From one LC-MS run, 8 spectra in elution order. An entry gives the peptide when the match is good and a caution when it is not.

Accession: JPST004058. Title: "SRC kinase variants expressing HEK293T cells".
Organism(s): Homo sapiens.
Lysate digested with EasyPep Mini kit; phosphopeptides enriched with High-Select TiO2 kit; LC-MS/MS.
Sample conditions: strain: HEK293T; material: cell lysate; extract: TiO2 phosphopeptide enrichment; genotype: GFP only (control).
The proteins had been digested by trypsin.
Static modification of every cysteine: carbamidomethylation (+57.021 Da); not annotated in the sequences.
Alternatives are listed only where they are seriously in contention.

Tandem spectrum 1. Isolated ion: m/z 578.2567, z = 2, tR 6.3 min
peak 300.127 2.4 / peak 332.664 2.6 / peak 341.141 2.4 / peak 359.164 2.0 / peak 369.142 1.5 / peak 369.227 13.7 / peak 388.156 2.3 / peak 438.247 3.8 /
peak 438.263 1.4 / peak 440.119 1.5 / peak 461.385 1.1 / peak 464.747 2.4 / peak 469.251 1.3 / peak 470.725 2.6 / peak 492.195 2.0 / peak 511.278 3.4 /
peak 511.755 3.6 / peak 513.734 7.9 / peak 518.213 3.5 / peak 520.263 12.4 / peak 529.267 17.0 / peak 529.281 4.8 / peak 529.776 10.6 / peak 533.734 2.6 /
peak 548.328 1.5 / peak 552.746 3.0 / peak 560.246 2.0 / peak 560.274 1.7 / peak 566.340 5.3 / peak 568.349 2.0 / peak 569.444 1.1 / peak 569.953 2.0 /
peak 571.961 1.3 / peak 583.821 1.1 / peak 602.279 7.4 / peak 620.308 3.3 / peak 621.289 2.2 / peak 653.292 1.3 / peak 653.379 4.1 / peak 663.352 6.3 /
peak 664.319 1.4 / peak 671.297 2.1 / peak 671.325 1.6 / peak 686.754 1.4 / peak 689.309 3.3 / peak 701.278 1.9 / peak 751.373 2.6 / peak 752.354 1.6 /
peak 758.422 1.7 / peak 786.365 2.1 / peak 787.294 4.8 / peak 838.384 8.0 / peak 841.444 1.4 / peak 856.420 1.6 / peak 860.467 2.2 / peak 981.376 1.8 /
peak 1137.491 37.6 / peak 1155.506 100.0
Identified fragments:
332.66 → y(5)^2
369.23 → y(3)
438.25 → y(4)-98
464.75 → y(9)-98^2
492.20 → b(5)
513.73 → y(9)^2
518.21 → y(4)-18
529.27 → parent-98^2
566.34 → y(5)-98
602.28 → b(6)-18
653.38 → y(6)-98
664.32 → y(5)
689.31 → b(7)-98
786.37 → b(8)-98
787.29 → b(7)
838.38 → y(7)
841.44 → y(8)-98
1155.51 → parent
Interpretation: ESTSSKS(+79.97)PPR (almost certain, 99%)
Chemical formula: C43H75N14O21P
Theoretical neutral mass: 1154.4969 Da
Order not shown by the fragments: S2-T3, K6-S7, P8-R10

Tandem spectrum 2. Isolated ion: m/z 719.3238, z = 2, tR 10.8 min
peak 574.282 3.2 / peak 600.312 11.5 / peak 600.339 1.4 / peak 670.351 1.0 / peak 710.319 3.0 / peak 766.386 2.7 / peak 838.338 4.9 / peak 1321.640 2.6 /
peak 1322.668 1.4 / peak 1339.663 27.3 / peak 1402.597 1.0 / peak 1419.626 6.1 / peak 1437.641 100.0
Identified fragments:
574.28 → y(5)
600.31 → b(5)
710.32 → parent-18^2
766.39 → b(7)-98
838.34 → y(7)
1437.64 → parent
Interpretation: ISQRDPS(+79.97)PESNK (about even, 60%)

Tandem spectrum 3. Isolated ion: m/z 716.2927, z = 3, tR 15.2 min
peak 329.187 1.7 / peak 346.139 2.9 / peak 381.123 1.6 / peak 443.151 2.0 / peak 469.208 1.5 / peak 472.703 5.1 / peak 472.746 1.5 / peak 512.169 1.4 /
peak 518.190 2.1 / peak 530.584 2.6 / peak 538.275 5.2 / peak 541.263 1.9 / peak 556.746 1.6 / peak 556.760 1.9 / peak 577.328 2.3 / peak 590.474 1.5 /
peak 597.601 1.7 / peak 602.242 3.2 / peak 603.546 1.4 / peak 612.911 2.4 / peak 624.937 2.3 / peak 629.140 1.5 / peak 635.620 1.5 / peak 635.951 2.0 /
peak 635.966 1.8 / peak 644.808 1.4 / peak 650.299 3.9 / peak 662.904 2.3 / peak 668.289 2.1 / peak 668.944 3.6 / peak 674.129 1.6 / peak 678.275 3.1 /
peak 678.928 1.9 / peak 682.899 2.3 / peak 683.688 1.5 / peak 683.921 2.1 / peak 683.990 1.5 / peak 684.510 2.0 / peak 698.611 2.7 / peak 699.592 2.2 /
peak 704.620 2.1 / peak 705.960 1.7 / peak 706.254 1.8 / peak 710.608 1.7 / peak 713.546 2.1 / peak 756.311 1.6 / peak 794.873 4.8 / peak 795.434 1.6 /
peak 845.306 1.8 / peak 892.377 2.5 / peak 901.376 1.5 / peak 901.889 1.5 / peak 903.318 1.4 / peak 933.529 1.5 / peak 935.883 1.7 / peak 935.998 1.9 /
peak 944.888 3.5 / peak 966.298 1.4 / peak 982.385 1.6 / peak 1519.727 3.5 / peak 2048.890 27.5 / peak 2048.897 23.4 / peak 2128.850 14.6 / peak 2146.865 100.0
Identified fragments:
346.14 → b(4)
443.15 → b(5)-18
469.21 → b(10)-98^2
472.70 → y(8)^2
518.19 → b(10)^2
538.28 → y(4)
556.75 → y(10)^2
602.24 → b(12)^2
710.61 → parent-17^3
756.31 → b(16)-98^2
794.87 → y(15)-98^2
845.31 → b(17)-17^2
892.38 → y(16)-18^2
901.38 → y(16)^2
935.88 → y(17)-18^2
944.89 → y(17)^2
1519.73 → y(14)
2146.87 → parent
Interpretation: GSNSDS(+79.97)PPGRPAPAAS(+79.97)PEHR (highly likely, 90%)
Chemical formula: C81H129N29O36P2
Theoretical neutral mass: 2145.8630 Da
Order not shown by the fragments: G1-N3, D5-S6, P7-R10, P11-A12, P13-S16, P17-R20

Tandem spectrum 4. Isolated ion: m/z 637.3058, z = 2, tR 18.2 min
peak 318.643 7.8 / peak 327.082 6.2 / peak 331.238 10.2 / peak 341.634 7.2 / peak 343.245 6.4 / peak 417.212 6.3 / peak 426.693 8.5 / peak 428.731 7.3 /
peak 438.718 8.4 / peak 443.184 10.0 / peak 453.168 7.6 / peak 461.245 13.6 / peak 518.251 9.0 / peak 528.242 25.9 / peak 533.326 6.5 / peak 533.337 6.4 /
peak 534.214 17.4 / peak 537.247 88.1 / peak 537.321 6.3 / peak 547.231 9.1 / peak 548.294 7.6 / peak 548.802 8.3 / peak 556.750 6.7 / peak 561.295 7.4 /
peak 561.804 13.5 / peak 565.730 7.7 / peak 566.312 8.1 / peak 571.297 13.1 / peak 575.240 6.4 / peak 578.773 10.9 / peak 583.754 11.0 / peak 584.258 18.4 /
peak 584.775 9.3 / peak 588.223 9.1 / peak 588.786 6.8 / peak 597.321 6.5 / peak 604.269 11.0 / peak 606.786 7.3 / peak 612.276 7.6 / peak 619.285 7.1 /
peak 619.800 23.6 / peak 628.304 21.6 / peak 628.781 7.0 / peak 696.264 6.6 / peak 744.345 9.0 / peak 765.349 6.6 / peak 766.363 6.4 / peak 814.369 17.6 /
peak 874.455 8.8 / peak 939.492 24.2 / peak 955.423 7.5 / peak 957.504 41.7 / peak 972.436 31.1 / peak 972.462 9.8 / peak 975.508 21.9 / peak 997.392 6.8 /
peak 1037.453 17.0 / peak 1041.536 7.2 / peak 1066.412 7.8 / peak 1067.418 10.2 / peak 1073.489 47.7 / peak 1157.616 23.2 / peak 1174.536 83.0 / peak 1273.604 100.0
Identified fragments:
331.24 → y(3)
528.24 → y(10)-18^2
533.33 → y(5)
537.25 → y(10)^2
578.77 → y(11)-18^2
628.30 → parent-18^2
744.35 → b(8)-98
814.37 → y(7)
874.46 → y(9)-98
955.42 → y(9)-17
972.44 → y(9)
975.51 → y(10)-98
997.39 → b(10)-17
1073.49 → y(10)
1174.54 → y(11)
1273.60 → parent
Interpretation: VTTGTS(+79.97)NTTAIK (highly likely, 85%) or VTTGTSNTT(+79.97)AIK (less likely, 5%)
The fragments leave the site open.
Chemical formula: C49H89N14O23P
Theoretical neutral mass: 1272.5963 Da
Order not shown by the fragments: G4-T5, S6-N7, A10-K12

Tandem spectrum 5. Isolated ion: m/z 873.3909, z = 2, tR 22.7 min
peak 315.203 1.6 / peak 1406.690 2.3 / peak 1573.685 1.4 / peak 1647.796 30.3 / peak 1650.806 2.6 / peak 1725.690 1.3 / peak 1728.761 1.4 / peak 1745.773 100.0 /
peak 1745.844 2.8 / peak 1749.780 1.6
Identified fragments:
315.20 → y(3)
1406.69 → y(13)
1573.69 → y(14)
1745.77 → parent
Interpretation: TAS(+79.97)FSESRADEVAPAK (about even, 50%)

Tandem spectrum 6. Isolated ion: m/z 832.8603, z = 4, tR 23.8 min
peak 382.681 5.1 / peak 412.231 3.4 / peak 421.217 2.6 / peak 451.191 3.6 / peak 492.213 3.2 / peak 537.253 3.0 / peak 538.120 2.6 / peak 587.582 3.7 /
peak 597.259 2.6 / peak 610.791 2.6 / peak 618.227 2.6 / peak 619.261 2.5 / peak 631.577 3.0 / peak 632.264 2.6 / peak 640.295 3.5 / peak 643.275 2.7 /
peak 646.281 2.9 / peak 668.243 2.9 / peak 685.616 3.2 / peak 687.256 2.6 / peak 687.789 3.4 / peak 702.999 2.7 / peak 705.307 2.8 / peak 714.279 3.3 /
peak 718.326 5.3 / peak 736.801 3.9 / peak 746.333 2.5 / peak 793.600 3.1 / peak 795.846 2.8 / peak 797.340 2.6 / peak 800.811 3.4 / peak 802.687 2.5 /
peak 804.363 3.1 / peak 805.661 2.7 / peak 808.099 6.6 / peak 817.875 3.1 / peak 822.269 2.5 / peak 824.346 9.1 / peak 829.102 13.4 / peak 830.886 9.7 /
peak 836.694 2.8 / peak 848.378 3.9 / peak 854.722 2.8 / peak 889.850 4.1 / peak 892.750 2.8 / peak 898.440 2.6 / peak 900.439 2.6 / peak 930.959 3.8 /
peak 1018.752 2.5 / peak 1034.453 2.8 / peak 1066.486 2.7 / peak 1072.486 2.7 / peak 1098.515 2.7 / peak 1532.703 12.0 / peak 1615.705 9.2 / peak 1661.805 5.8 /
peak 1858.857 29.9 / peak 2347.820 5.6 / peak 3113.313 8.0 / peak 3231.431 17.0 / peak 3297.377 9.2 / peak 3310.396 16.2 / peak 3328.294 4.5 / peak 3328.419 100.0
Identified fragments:
412.23 → y(3)
421.22 → y(7)^2
640.30 → int(PTQPES)
718.33 → y(13)^2
830.89 → y(15)^2
889.85 → b(16)-18^2
898.44 → y(8)
1018.75 → b(28)^3
1532.70 → y(14)
1858.86 → y(17)
3113.31 → y(28)
3328.42 → parent
Interpretation: TNSDSALHQSTM(+15.99)T(+79.97)PTQPESFSSGSQDVHQK (less likely, 25%) or TNSDS(+79.97)ALHQSTM(+15.99)TPTQPESFSSGSQDVHQK (less likely, 15%) or TNSDSALHQS(+79.97)TM(+15.99)TPTQPESFSSGSQDVHQK (less likely, 15%) or TNS(+79.97)DSALHQSTM(+15.99)TPTQPESFSSGSQDVHQK (less likely, 15%)
The fragments leave the site open.

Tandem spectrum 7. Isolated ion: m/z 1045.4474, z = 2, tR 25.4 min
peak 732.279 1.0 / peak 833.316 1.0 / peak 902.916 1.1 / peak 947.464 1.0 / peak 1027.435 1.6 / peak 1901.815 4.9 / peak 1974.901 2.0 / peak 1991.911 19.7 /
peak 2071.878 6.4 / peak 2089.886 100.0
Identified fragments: none
Interpretation: unidentified

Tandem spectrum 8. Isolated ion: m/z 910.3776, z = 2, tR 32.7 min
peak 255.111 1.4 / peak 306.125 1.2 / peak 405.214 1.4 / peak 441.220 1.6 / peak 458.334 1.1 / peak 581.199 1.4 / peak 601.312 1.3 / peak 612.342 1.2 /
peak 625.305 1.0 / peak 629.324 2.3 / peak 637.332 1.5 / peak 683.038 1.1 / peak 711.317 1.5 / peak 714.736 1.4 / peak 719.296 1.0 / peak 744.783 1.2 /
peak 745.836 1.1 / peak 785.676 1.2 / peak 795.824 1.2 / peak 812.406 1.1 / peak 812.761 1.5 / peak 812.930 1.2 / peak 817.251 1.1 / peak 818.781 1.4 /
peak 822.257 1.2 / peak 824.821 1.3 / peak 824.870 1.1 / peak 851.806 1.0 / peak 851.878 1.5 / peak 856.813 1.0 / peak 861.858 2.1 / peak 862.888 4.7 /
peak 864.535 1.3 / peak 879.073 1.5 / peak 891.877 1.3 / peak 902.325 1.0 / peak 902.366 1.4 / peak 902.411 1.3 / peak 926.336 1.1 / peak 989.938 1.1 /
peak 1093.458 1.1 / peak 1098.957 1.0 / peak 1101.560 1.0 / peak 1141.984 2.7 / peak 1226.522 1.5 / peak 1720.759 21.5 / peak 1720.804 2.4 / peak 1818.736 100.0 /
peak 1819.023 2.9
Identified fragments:
441.22 → b(4)-98
629.32 → y(5)
1093.46 → b(9)-98
Interpretation: TRNS(+79.97)GIWES(+79.97)PELDR (about even, 40%) or T(+79.97)RNSGIWES(+79.97)PELDR (less likely, 20%)
The fragments leave the site open.